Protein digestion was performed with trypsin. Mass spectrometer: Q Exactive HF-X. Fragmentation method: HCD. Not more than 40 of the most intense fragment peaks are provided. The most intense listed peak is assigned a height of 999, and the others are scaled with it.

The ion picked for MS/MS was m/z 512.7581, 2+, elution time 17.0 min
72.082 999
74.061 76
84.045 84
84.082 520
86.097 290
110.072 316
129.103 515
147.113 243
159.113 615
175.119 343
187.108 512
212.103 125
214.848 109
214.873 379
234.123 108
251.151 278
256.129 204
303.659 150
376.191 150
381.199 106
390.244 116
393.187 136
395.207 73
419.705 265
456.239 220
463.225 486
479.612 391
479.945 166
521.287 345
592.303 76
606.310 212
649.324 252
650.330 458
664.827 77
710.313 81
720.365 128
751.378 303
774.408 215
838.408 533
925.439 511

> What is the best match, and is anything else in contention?
1. VSSTEMSRK [almost certain]

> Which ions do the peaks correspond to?
72.082,Imm-V
74.061,Imm-T
84.045,Imm-E-H2O
84.082,Imm-K-NH3
129.103,y1-H2O
147.113,y1
159.113,a2
187.108,b2
256.129,b3-H2O
376.191,y6(2+)
390.244,y3
419.705,y7(2+)
463.225,y8(2+)
521.287,y4
650.330,y5
751.378,y6
838.408,y7
925.439,y8

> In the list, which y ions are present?
y1, y3, y4, y5, y6, y7 and y8.

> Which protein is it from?
Protein MCM10 homolog (Mcm10, Q0VBD2), residues 276 to 284.

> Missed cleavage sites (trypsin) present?
1 skipped, after R8.

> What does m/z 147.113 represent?
At m/z 147.113 the ion is y1, which denotes the last residue (K), charge 1+.